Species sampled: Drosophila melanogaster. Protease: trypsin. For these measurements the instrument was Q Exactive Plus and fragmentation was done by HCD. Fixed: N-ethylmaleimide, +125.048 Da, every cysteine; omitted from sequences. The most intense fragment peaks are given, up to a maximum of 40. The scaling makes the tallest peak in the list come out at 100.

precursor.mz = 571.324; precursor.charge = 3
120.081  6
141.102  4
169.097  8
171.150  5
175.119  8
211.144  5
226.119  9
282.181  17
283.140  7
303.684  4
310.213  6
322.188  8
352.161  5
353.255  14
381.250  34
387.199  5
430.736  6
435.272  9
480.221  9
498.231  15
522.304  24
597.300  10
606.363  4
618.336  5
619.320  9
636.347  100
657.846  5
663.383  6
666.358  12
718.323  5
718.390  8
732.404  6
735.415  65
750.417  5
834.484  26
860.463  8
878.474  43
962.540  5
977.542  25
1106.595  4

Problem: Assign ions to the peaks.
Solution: {"120.08": "imm(F)", "141.10": "a2", "169.10": "b2", "175.12": "y1", "211.14": "internal PL", "226.12": "internal PQ", "282.18": "b3", "283.14": "internal PQG", "310.21": "internal PLV", "322.19": "y2", "353.26": "a4", "381.25": "b4", "435.27": "y3", "498.23": "internal PQGSQ", "522.30": "y4", "597.30": "internal PQGSQV", "606.36": "b6", "618.34": "y5-H2O", "619.32": "y5-NH3", "636.35": "y5", "657.85": "y12-NH3^2", "663.38": "b7", "666.36": "y12^2", "718.39": "y6-NH3", "732.40": "b8-H2O", "735.42": "y6", "750.42": "b8", "834.48": "y7", "860.46": "b9-H2O", "878.47": "b9", "962.54": "y8", "977.54": "b10", "1106.60": "y10"}

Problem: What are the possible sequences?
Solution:
1. APLVPQGSQVVNSLFR (near certain)

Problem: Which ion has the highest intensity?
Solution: Peak at m/z 636.347, assigned y5: the last 5 residues (NSLFR), charge 1+.